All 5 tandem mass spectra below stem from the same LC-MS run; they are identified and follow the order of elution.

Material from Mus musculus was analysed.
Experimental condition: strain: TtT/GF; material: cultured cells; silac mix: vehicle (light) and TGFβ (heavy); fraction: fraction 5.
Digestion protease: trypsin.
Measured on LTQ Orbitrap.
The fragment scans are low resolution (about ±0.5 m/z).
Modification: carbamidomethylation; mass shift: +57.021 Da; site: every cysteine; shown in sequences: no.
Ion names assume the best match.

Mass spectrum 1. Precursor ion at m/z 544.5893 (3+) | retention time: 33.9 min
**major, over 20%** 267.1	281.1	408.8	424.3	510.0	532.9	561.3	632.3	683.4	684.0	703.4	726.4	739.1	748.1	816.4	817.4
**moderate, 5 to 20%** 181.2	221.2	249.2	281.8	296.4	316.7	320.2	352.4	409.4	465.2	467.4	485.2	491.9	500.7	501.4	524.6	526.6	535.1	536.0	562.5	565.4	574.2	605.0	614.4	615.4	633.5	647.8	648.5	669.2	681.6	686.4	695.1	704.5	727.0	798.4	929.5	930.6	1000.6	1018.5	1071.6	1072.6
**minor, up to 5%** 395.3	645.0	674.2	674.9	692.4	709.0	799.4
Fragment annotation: 181.2 -> y1 +R(+6); 424.3 -> y3 +QD; 561.3 -> y4 +H; 281.1 -> y4^2; 632.3 -> y5 +A; 316.7 -> y5^2; 703.4 -> y6 +A; 352.4 -> y6^2; 1018.5 -> y9 +SDL; 510.0 -> y9^2; 574.2 -> y10^2 +E; 647.8 -> y11^2 +F; 748.1 -> y13^2 +EA; 267.1 -> b2 +HE; 485.2 -> b4 +AF; 816.4 -> b7 +ESD; 929.5 -> b8 +L; 465.2 -> b8^2; 1071.6 -> b10 +AA; 605.0 -> b11^2 +H; 669.2 -> b12^2 +Q; 726.4 -> b13^2 +D; 686.4 -> y6-NH3; 565.4 -> y10-H2O^2; 320.2 -> b3-H2O; 491.9 -> b9-H2O^2; 408.8 -> y7^2 or b7^2; 614.4 -> b5 or y5-H2O; 683.4 -> y12^2 or b6-H2O; 1000.6 -> b9 or y9-H2O; 704.5 -> y6 M+1; 817.4 -> b7 M+1; 930.6 -> b8 M+1; 1072.6 -> b10 M+1
Rank 1: HEAFESDLAAHQDR(+6)
Posterior probability: 0.99

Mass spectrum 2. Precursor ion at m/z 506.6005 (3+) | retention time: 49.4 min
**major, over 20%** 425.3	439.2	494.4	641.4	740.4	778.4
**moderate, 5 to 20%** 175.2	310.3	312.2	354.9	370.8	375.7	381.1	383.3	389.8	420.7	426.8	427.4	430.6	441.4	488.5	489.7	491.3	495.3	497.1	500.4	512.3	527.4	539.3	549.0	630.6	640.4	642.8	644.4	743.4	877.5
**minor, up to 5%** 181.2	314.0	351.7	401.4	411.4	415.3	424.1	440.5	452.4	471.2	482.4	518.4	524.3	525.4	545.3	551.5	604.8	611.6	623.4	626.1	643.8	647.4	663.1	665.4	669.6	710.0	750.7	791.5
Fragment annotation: 181.2 -> y1 +R(+6); 310.3 -> y2 +E; 441.4 -> y3 +M; 512.3 -> y4 +A; 641.4 -> y5 +E; 740.4 -> y6 +V; 370.8 -> y6^2; 427.4 -> y7^2 +I; 642.8 -> y11^2; 710.0 -> y12^2 +K(+6); 551.5 -> b5; 665.4 -> b6 +N; 778.4 -> b7 +I; 389.8 -> b7^2; 877.5 -> b8 +V; 439.2 -> b8^2; 539.3 -> b10^2 +EA; 669.6 -> b12^2 +ME; 647.4 -> b6-H2O
Rank 1: VK(+6)EGMNIVEAMER(+6)
Posterior probability: 0.99

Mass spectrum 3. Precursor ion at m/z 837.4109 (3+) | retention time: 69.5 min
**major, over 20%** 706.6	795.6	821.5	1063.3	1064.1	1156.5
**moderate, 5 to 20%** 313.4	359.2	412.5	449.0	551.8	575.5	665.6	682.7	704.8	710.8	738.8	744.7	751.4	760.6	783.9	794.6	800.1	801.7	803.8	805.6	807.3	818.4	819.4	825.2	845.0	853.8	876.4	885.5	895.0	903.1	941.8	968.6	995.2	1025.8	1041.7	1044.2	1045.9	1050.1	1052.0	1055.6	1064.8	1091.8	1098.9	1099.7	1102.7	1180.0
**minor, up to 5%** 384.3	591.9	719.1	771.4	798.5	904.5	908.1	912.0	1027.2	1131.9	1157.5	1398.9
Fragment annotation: 412.5 -> y3 +VCK(+6); 575.5 -> y4 +Y; 706.6 -> y5 +M; 805.6 -> y6 +V; 1102.7 -> y9 +PEA; 551.8 -> y9^2; 710.8 -> y12^2 +SDD; 885.5 -> y15^2 +HVN; 1064.1 -> y18^2 +PIF; 1156.5 -> y20^2 +NA; 384.3 -> b4; 1091.8 -> b10; 853.8 -> b16^2; 903.1 -> b17^2 +V; 968.6 -> b18^2 +M; 1050.1 -> b19^2 +Y; 1180.0 -> b21^2 +VC; 876.4 -> y7 or y15-H2O^2; 1099.7 -> y19^2 or b20^2
Rank 1: VVNAPIFHVNSDDPEAVMYVCK(+6)
Posterior probability: 0.99

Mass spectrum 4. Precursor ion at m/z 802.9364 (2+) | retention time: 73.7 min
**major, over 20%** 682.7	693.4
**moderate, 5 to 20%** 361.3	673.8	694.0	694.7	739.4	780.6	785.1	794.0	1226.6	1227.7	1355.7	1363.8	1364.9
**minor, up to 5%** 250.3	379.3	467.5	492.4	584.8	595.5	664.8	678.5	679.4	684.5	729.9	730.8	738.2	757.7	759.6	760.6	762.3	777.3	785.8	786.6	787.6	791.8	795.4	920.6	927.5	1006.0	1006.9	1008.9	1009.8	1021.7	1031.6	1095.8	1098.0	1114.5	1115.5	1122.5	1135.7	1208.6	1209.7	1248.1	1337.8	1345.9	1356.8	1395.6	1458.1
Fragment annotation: 379.3 -> y3 +EPK(+6); 678.5 -> y5 +WL; 1021.7 -> y8 +TIE; 1363.8 -> y12; 682.7 -> y12^2; 739.4 -> y13^2 +L; 927.5 -> b10; 1226.6 -> b12 +WL; 1355.7 -> b13 +E; 361.3 -> y3-H2O; 729.9 -> y13-H2O^2; 780.6 -> b9-H2O; 1208.6 -> b12-H2O; 673.8 -> y12-H2O^2 or y12-NH3^2; 794.0 -> parent-H2O^2; 679.4 -> y5 M+1; 1209.7 -> b12-H2O M+1; 1227.7 -> b12 M+1; 1356.8 -> b13 M+1
Rank 1: GALPSGTTIEWLEPK(+6)
Posterior probability: 0.99

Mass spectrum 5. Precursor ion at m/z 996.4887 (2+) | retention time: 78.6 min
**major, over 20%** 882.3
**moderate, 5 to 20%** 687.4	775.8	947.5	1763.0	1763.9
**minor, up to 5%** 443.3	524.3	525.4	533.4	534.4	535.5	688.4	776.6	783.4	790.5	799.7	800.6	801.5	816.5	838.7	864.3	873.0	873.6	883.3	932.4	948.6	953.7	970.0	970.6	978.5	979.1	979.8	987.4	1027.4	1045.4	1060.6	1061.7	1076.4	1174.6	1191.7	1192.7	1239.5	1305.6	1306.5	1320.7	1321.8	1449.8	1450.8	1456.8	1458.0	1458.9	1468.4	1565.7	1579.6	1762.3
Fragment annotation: 524.3 -> y4; 687.4 -> y5 +Y; 800.6 -> y6 +I; 947.5 -> y7 +F; 1060.6 -> y8 +L; 1191.7 -> y9 +M; 1449.8 -> y11 +EE; 1763.0 -> y14 +PTD; 882.3 -> y14^2; 873.0 -> y14-H2O^2; 688.4 -> y5 M+1; 948.6 -> y7 M+1; 1061.7 -> y8 M+1; 1763.9 -> y14 M+1
Rank 1: TQPTDEEMLFIYSHFK(+6)
Posterior probability: 0.90